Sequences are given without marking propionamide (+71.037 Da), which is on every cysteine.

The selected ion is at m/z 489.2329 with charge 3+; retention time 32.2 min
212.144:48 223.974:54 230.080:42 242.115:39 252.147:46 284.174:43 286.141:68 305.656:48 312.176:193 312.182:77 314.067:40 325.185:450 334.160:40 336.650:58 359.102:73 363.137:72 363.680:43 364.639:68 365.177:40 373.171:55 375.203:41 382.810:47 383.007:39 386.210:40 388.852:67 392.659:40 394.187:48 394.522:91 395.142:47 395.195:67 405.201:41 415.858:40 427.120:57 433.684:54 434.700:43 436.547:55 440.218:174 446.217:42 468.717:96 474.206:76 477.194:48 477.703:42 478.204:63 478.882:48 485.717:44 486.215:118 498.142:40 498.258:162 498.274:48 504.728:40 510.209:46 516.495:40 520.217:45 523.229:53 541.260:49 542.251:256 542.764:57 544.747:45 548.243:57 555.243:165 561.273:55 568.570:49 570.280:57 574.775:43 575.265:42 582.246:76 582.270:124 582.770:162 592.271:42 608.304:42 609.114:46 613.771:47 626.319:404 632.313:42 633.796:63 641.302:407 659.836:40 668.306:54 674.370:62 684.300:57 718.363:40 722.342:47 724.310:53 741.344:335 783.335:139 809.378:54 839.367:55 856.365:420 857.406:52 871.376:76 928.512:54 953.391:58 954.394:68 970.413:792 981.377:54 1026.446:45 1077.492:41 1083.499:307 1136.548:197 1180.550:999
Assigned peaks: 286.141 b3, 312.176 y2, 325.185 PLN internal, 365.177 b4-18, 394.187 y9^3, 440.218 PLND internal, 477.194 y7-17^2, 485.717 y7^2, 498.258 y3, 542.251 y8^2, 555.243 PLNDD internal, 582.270 y9-17^2, 582.770 y9-17^2 13C, 608.304 y4-18, 626.319 y4, 641.302 y10^2, 724.310 y5-17, 741.344 y5, 856.365 y6, 953.391 y7-17, 954.394 y7-17 13C, 970.413 y7, 1083.499 y8, 1180.550 y9
Suggested sequence: SPTPLNDDQWHR
Est. probability: 0.99
Mods: none | Formula: C63H92N20O21 | Matched intensity: 58% | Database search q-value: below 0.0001 | Source protein: Contactin-associated protein-like 2 (CNTNAP2, Q9UHC6) | Protein positions: 873-884 | Measured neutral mass: 1464.677 Da | Stretches of unproven order: S1-P2, H11-R12

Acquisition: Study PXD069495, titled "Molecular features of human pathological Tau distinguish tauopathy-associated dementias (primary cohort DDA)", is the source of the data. The material is from Homo sapiens. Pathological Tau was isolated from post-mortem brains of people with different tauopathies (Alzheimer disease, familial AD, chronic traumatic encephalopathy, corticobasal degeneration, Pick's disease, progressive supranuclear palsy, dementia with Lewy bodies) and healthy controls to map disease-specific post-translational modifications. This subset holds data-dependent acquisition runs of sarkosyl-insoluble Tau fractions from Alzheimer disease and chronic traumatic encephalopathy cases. Experimental condition: material: cerebral cortex; clinical group: chronic traumatic encephalopathy; extract: sarkosyl-insoluble fraction. The protease here was trypsin. The spectra were recorded on timsTOF Pro.